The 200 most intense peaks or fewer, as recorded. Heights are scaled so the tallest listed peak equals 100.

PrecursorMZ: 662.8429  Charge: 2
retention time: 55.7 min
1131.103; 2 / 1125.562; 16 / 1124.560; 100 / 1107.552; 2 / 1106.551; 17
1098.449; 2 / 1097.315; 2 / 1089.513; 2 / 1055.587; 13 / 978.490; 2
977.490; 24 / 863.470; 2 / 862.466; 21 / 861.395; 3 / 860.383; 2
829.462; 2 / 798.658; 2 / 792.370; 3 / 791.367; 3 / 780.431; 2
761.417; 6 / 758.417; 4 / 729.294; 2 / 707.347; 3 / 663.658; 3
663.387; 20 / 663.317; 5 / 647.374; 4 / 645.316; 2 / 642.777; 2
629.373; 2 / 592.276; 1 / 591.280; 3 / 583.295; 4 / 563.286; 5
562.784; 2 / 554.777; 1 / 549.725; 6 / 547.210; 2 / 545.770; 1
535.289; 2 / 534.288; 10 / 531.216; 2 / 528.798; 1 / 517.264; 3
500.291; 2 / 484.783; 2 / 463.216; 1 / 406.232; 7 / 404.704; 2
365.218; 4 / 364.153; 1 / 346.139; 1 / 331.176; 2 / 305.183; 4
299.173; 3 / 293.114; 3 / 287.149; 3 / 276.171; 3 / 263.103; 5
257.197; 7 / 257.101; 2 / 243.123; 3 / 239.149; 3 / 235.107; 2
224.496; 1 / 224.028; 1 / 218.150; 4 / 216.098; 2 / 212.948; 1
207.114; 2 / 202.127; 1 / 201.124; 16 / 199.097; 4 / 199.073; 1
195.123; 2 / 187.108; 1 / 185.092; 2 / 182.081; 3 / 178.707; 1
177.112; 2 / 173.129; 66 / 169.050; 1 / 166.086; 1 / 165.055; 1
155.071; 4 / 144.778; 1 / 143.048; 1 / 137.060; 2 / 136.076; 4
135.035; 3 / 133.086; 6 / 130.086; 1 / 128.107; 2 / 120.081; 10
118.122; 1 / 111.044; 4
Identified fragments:
ion	m/z
y2 +AK	218.150
y3 +S	305.183
y4 +T	406.232
y5 +Q	534.288
y6 +I	647.374
y7 +N	761.417
y8 +T	862.466
y9 +D	977.490
y10 +F	1124.560
y10++	562.784
b2 +TV	201.124
b4 +FD	463.216
y1-NH3	130.086
y5-NH3	517.264
y10-H2O	1106.551
b10-H2O	1089.513
a2	173.129
int(TN)	216.098
int(FD-CO)	235.107
int(FD)	263.103
int(FDT-H2O)	346.139
int(FDT)	364.153
imm(F)	120.081
b2 M+1	202.127
y5 M+1	535.289
y8 M+1	863.470
y9 M+1	978.490
y10-H2O M+1	1107.552
y10 M+1	1125.562
Proposed peptide: TVFDTNIQTSAK (prob. 0.99)
Molecular formula: C57H93N15O21 | From protein: Peptidyl-prolyl cis-trans isomerase FKBP3 (FKBP3, Q00688) | Location: 143-154 | Order not shown by the fragments: T1-V2, A11-K12

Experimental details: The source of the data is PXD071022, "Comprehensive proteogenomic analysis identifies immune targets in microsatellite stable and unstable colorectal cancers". Sample: Homo sapiens. Conditions of this sample: material: primary tumor tissue (colon); clinical group: colorectal adenocarcinoma; extract: HLA class I peptides (W6/32 immunoprecipitation). Undigested sample; no protease applied. The mass spectrometer used for acquisition was Orbitrap Ascend.